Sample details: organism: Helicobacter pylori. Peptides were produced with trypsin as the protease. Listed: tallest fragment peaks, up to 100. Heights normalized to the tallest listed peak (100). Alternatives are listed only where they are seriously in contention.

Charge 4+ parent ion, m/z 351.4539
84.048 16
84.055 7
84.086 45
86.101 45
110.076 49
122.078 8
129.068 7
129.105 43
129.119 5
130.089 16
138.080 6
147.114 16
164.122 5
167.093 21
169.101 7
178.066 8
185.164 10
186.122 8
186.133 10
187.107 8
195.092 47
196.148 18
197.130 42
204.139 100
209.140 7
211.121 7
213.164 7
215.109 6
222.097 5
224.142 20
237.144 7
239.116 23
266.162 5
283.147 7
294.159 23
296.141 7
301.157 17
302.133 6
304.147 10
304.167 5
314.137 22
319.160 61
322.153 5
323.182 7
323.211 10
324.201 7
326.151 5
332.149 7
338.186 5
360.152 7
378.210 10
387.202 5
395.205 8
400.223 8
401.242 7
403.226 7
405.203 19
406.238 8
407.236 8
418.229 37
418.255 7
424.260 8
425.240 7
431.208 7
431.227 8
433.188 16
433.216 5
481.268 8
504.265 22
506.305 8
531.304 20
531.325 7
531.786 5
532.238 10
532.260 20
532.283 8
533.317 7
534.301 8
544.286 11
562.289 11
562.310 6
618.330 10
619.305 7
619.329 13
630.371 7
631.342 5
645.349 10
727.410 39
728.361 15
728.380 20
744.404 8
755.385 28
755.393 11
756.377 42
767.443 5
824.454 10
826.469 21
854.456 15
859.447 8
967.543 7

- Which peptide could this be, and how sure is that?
  QLVTHGHVLVDGK 0.99

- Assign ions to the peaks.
  130.089 y1-NH3, 147.114 y1, 186.122 y2-H2O, 187.107 y2-NH3, 224.142 b2-H2O, 266.162 y5^2+, 302.133 y3-NH3, 319.160 y3, 323.211 b3-H2O, 387.202 b7^2+, 395.205 internal VTHG, 400.223 y4-H2O, 407.236 internal GHVL, 418.229 y4, 424.260 b4-H2O, 425.240 b4-NH3, 481.268 y9^2+, 531.304 y5, 531.786 y10^2+, 534.301 b10-NH3^2+, 562.289 b5-NH3, 618.330 b6-H2O, 619.329 b6-NH3, 630.371 y6, 755.393 b7-H2O, 756.377 b7-NH3, 767.443 y7, 824.454 y8, 854.456 b8-H2O, 967.543 b9-H2O